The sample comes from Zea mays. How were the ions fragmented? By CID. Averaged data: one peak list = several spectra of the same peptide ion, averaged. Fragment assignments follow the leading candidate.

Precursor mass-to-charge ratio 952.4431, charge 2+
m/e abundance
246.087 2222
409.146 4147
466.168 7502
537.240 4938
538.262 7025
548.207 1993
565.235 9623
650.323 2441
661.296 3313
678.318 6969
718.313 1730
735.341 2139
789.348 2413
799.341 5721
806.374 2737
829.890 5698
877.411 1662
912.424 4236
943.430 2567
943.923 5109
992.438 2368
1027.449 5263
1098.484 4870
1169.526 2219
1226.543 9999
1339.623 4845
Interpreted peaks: b(2) at 246.087; b(3) at 409.146; b(4) at 466.168; a(5) at 537.240; y(4) at 538.262; b(5)-NH3 at 548.207; b(5) at 565.235; a(6) at 650.323; b(6)-NH3 at 661.296; b(6) at 678.318; b(7)-NH3 at 718.313; b(7) at 735.341; b(8)-NH3 at 789.348; y(6) at 799.341; b(8) at 806.374; y(15)²⁺ at 829.890; b(9) at 877.411; y(7) at 912.424; prec-H2O²⁺ at 943.430; prec-NH3²⁺ at 943.923; b(10) at 992.438; y(8) at 1027.449; y(9) at 1098.484; y(10) at 1169.526; y(11) at 1226.543; y(12) at 1339.623
Putative IDs:
  NMYGVLGAADIC(cam)TPEHR, firm, 99%
PTMs: carbamidomethylation on C12; Calculated monoisotopic mass: 1902.8717 Da; Matched intensity: 100%; Backbone bonds with an ion: 11 of 16